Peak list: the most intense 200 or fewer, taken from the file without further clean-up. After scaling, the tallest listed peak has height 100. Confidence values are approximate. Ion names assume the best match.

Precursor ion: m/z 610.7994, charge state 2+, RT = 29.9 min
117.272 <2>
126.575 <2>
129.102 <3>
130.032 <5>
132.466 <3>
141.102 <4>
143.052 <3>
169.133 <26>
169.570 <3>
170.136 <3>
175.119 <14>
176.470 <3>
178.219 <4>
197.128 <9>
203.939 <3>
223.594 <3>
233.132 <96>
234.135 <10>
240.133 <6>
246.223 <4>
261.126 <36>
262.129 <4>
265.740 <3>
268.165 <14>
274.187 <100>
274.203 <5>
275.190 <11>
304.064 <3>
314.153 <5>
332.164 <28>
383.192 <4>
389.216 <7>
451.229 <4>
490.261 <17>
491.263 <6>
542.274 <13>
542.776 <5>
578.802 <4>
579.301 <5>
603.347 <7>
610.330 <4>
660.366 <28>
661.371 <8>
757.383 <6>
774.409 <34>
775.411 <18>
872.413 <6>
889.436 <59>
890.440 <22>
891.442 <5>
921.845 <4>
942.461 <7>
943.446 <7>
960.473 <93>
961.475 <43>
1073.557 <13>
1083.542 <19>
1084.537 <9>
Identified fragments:
| m/z | ion |
|---|---|
| 175.119 | y1+ |
| 197.128 | b2-CH4SO+ |
| 233.132 | a2+ |
| 234.135 | a2+ 13C |
| 261.126 | b2+ |
| 262.129 | b2+ 13C |
| 268.165 | b3-CH4SO+ |
| 274.187 | y2+ |
| 275.190 | y2+ 13C |
| 314.153 | b3-H2O+ |
| 332.164 | b3+ |
| 383.192 | b4-CH4SO+ |
| 389.216 | y3+ |
| 490.261 | y4+ |
| 491.263 | y4+ 13C |
| 578.802 | p-CH4SO++ |
| 579.301 | p-CH4SO++ 13C |
| 603.347 | y5+ |
| 660.366 | y6+ |
| 661.371 | y6+ 13C |
| 757.383 | y7-NH3+ |
| 774.409 | y7+ |
| 775.411 | y7+ 13C |
| 872.413 | y8-NH3+ |
| 889.436 | y8+ |
| 890.440 | y8+ 13C |
| 891.442 | y8+ 13C2 |
| 942.461 | y9-H2O+ |
| 943.446 | y9-NH3+ |
| 960.473 | y9+ |
| 961.475 | y9+ 13C |
| 1073.557 | y10+ |
Leading candidate: M[Oxidation]LADNGITDVR
Certainty: 99%
Lower-ranked matches: none in contention
Elemental formula: C49H85N15O19S | Calculated monoisotopic mass: 1219.5867 Da | Precursor mass error: -2.0 ppm | Intensity explained: 83% | Backbone bonds with an ion: 10 of 10 | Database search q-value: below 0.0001 | Stretches of unproven order: none

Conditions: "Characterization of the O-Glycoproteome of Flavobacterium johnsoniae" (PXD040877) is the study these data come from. Sample origin: Flavobacterium johnsoniae UW101. The sample: strain: UW101; extract: SDS-PAGE gel bands, trypsin digest. Digest: trypsin. The measurements were made on Orbitrap Fusion Lumos.